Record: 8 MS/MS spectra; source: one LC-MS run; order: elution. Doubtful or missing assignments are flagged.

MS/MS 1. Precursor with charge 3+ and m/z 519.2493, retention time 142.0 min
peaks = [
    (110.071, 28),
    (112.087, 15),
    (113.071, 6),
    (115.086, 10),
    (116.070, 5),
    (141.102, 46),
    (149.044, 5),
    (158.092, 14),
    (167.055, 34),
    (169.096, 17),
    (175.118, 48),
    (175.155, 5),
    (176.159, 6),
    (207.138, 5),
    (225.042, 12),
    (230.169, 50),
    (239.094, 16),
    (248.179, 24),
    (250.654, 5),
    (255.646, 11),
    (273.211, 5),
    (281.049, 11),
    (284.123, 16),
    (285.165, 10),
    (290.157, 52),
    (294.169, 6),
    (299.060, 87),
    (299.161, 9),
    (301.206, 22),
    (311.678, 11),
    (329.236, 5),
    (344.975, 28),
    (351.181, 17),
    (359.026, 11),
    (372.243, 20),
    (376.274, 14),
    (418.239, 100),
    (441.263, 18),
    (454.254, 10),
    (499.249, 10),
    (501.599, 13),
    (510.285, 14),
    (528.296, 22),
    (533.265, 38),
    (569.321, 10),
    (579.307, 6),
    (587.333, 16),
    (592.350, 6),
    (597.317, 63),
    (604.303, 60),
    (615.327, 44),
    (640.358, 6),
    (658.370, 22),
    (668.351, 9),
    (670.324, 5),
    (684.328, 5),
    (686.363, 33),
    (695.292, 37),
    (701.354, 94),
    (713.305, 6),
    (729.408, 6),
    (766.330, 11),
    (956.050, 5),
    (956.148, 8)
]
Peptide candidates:
1. (tmt)-AAS(ph)SSAAPADSGVR: 0.95
Molecular formula: C57[13C]4H104N18[15N]O26P; Calculated mass: 1554.7242 Da; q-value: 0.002
Fragment assignments: y4 (418.239); y7 (701.354); y6 (604.303); whole tag (230.169); y1 (175.118); internal AP-28 (141.102); b5-98 (615.327); y5 (533.265); b5-18 (695.292); b6-98 (686.363); b4-98 (528.296); b1 (301.206); b2 (372.243); b3-98 (441.263); y7^2 (351.181); internal AP (169.096); internal PAD (284.123); imm. R-17 (112.087); y1-17 (158.092); b6-18 (766.330); b5 (713.305); a1 (273.211); y7-17 (684.328)

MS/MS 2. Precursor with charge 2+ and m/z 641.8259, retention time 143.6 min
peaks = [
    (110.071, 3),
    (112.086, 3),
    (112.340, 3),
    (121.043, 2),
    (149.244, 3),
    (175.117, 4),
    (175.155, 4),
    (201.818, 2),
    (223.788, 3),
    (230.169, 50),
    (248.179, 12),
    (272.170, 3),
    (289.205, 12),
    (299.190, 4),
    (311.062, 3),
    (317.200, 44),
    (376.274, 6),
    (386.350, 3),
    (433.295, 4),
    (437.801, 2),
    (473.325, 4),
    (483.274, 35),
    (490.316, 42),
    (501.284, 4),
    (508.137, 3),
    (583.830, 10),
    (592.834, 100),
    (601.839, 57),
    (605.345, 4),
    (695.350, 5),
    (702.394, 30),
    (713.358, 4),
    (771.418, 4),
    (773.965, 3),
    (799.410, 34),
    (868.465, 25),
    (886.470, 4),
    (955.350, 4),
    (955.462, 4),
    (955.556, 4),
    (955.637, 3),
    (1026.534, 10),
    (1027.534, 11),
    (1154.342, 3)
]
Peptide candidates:
1. (tmt)-SPS(ph)PDGGK(tmt): 0.98
Molecular formula: C46[13C]8H90N11[15N]2O20P; Calculated mass: 1281.6372 Da; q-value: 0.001
Fragment assignments: precursor-98^2 (592.834); whole tag (230.169); b1 (317.200); y3 (490.316); b3-98 (483.274); y5 (702.394); y7-98 (868.465); a1 (289.205); y1 (376.274); b5-98 (695.350); y4 (605.345); y6-98 (771.418); y2 (433.295)

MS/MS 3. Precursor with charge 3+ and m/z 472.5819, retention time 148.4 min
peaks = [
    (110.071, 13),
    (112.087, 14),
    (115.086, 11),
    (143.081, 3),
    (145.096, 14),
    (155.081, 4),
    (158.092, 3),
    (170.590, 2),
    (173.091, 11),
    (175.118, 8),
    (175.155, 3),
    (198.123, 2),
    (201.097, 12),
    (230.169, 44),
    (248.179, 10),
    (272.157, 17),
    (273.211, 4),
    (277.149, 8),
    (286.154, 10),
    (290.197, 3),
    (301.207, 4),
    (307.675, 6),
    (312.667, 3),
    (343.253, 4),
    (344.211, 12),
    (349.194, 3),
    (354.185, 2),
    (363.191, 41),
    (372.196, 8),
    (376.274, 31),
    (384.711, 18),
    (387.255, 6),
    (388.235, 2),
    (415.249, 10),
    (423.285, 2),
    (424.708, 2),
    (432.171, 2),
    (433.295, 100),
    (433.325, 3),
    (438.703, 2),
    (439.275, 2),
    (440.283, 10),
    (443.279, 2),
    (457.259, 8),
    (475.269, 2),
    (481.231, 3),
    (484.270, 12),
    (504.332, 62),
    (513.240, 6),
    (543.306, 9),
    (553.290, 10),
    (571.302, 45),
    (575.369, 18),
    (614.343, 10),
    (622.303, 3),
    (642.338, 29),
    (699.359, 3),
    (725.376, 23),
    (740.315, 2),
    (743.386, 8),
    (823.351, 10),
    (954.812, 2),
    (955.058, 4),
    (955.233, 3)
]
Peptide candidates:
1. (tmt)-NAS(ph)SATAAGK(tmt): 0.75
2. (tmt)-NASS(ph)ATAAGK(tmt): 0.20
Fragment assignments, taking the likeliest candidate: y2 (433.295); y3 (504.332); b4-98 (571.302); whole tag (230.169); y1 (376.274); b5-98 (642.338); y4 (575.369); internal AT-28 (145.096); b1 (344.211); b3-98 (484.270); internal AA-28 (115.086); internal AT (173.091); b2 (415.249); b6-18 (823.351); b6-98 (743.386); a2 (387.255); internal AT-18 (155.081); internal AA (143.081); b5 (740.315)

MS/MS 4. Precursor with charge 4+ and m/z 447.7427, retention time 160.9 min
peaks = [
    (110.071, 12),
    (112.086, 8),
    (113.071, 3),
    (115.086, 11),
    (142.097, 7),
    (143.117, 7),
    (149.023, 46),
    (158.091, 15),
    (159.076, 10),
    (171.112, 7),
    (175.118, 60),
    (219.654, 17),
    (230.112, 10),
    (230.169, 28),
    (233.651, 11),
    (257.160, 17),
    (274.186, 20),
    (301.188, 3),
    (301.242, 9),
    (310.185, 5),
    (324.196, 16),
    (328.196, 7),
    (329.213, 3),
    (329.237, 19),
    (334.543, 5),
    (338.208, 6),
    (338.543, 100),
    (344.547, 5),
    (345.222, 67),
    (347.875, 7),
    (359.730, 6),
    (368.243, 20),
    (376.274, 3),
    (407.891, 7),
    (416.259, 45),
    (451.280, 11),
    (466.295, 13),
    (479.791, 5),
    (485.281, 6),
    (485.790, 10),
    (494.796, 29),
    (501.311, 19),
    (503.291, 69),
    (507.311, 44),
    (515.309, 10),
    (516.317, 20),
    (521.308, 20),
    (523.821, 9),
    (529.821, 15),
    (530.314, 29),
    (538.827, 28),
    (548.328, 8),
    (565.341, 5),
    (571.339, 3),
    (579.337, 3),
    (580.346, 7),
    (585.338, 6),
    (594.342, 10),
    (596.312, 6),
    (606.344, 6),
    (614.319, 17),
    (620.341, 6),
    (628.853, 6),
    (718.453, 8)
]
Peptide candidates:
1. (tmt)-VHLRPS(ph)SAQSAAVR: 0.85
2. (tmt)-VHLRPSS(ph)AQSAAVR: 0.15
Molecular formula: C70[13C]4H128N24[15N]O24P; Calculated mass: 1786.9406 Da
Fragment assignments, taking the likeliest candidate: y5 (503.291); y3 (345.222); y1 (175.118); y4 (416.259); b7-98^2 (494.796); b8-98^2 (530.314); whole tag (230.169); y2 (274.186); b4^2 (368.243); b1 (329.237); y2-17 (257.160); y6-17 (614.319); y1-17 (158.091); b2 (466.295); imm. H (110.071); b6-98^2 (451.280); b2^2 (233.651); b9-98^2 (594.342); internal SA (159.076); internal SAA (230.112); a1 (301.242); b4-17 (718.453); imm. R-17 (112.086); y3-17 (328.196); internal AV-28 (143.117); internal AV (171.112); y5-18 (485.281); b4-17^2 (359.730)

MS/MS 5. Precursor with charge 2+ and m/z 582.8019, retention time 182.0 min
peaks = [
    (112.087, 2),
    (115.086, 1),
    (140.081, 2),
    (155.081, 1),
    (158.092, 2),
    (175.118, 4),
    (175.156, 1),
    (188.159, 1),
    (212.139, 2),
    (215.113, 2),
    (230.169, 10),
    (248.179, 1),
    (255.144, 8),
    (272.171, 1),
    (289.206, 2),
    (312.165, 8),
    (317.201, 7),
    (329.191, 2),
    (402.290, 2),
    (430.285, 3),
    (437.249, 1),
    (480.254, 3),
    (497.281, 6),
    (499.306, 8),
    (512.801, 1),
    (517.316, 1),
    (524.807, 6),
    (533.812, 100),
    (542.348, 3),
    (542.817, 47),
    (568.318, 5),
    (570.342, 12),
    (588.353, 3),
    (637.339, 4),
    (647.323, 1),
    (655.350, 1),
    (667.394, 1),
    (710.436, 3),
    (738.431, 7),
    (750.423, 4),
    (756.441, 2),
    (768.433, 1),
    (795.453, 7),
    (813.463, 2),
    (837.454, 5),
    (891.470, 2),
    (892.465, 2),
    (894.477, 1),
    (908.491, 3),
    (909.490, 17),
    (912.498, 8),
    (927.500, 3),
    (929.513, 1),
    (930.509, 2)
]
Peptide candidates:
1. (tmt)-SIS(ph)APAGPR: 0.95
Molecular formula: C44[13C]4H83N13[15N]O17P; Calculated mass: 1163.5903 Da
Fragment assignments: precursor-98^2 (533.812); b4-98 (570.342); whole tag (230.169); y3-17 (312.165); b3-98 (499.306); y2-17 (255.144); b7-98 (795.453); b1 (317.201); b6-98 (738.431); y5 (497.281); y6 (568.318); y1 (175.118); y7-98 (637.339); y8-98 (750.423); y5-17 (480.254); b2 (430.285); a1 (289.206); imm. R-17 (112.087); a2 (402.290); y1-17 (158.092); y3 (329.191); internal GP (155.081); b5-98 (667.394); y2 (272.171)

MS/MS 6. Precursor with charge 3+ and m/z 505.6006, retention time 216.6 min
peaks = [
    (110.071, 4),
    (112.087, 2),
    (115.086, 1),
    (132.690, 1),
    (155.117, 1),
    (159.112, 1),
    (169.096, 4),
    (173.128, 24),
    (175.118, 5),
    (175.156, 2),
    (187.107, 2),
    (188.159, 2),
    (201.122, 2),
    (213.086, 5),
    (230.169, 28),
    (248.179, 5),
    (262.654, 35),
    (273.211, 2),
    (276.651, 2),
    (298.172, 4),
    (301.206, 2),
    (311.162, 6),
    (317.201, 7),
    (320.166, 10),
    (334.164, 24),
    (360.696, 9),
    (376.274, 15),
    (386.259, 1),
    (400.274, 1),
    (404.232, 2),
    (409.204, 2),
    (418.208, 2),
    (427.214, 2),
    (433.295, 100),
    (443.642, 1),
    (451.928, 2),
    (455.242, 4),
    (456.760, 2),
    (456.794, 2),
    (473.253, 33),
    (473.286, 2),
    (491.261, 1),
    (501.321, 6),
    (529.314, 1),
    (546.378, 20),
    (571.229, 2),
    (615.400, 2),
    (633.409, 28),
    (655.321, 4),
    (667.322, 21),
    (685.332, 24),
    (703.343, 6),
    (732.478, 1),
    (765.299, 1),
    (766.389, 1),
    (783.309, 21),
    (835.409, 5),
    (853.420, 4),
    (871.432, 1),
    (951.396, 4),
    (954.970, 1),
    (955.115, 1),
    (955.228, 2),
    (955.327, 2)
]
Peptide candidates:
1. (tmt)-SSS(ph)PDVSLGK(tmt): 0.98
Molecular formula: C56[13C]8H110N13[15N]2O24P; Calculated mass: 1513.7795 Da; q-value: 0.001
Fragment assignments: y2 (433.295); b3-98 (473.253); y4 (633.409); whole tag (230.169); internal SL-28 (173.128); b5-98 (685.332); b5 (783.309); y3 (546.378); y1 (376.274); b1 (317.201); internal PD (213.086); b7-18 (951.396); internal VS-18 (169.096); internal SL (201.122); b2 (404.232); internal VS (187.107); b3 (571.229); y4-18 (615.400); b5-18 (765.299); b7-98 (871.432); y5 (732.478); internal VS-28 (159.112)

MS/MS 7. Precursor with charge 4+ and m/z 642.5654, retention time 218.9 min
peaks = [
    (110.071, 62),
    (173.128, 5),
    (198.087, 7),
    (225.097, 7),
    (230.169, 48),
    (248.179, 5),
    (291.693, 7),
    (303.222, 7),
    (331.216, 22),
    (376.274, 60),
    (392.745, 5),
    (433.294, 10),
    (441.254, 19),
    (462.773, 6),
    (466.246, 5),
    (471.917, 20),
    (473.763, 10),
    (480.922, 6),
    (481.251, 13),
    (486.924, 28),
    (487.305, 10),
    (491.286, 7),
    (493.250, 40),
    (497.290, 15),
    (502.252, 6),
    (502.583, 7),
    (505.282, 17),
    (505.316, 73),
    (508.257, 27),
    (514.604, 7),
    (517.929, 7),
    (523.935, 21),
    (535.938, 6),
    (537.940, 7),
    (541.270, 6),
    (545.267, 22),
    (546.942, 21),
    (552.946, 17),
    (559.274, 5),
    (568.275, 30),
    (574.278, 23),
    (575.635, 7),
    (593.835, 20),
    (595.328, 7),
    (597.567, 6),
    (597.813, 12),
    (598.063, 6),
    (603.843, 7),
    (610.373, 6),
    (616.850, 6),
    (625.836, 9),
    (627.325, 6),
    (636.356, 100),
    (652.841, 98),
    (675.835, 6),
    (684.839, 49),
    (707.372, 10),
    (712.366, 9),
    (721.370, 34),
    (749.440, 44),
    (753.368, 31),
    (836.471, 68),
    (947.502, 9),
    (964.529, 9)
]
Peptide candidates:
1. (tmt)-TPS(ph)LRDQPM(ox)DHQSLMEK(tmt): 0.90
2. (tmt)-T(ph)PSLRDQPM(ox)DHQSLMEK(tmt): 0.05
Molecular formula: C99[13C]8H178N27[15N]2O37PS2; Calculated mass: 2566.2327 Da; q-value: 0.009
Fragment assignments, taking the likeliest candidate: y3 (636.356); y2 (505.316); y5 (836.471); imm. H (110.071); y1 (376.274); b10-98^2 (684.839); whole tag (230.169); y4 (749.440); b11-98^2 (753.368); b7-18^2 (545.267); b1 (331.216); b6-98^2 (441.254); b7-98^2 (505.282); b3-98 (497.290); y2-18 (487.305); y6-18^2 (473.763); y6-17 (947.502); y6 (964.529); a1 (303.222); b4-98 (610.373); b9-98^2 (627.325)

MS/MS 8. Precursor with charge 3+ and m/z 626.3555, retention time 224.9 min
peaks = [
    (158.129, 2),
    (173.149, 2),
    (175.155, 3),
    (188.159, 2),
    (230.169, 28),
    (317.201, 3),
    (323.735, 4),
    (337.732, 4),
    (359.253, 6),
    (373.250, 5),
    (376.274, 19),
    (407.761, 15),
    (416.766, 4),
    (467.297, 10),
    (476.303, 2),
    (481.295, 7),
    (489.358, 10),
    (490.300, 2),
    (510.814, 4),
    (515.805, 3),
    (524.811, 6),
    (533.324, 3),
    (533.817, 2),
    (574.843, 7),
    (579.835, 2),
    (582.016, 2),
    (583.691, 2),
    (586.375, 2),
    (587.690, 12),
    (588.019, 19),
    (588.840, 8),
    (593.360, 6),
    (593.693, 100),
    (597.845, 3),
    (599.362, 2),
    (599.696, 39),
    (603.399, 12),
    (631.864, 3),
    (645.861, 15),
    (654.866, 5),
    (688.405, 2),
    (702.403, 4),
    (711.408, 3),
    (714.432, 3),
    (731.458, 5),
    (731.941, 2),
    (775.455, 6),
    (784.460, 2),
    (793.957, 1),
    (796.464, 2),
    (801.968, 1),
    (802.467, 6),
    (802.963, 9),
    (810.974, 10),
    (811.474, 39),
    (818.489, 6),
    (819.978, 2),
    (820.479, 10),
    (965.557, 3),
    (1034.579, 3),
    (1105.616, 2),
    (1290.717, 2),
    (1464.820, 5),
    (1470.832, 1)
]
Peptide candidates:
1. (tmt)-SK(tmt)AS(ph)FSQNLK(tmt): 0.99
Molecular formula: C72[13C]12H141N17[15N]3O25P; Calculated mass: 1876.0428 Da
Fragment assignments: precursor-98^3 (593.693); whole tag (230.169); y1 (376.274); b8-98^2 (645.861); b4-98^2 (407.761); y3 (603.399); y2 (489.358); b7-98^2 (588.840); b5-98^2 (481.295); b6-98^2 (524.811); y5 (818.489); y4 (731.458); b3^2 (373.250); b9-98^2 (702.403); b2^2 (337.732); y6 (965.557); y7-98 (1034.579); y4-17 (714.432); b1 (317.201); y8-98 (1105.616); y9-98^2 (731.941); y3-17 (586.375); b8-98 (1290.717)

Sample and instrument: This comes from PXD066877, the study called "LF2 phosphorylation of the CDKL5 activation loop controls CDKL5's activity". Biological source: Chlamydomonas reinhardtii. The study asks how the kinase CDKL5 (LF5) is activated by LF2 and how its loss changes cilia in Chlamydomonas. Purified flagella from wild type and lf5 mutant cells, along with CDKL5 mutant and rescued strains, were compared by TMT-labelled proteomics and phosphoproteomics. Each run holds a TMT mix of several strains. The peptides result from digestion with trypsin. The method of fragmentation was HCD.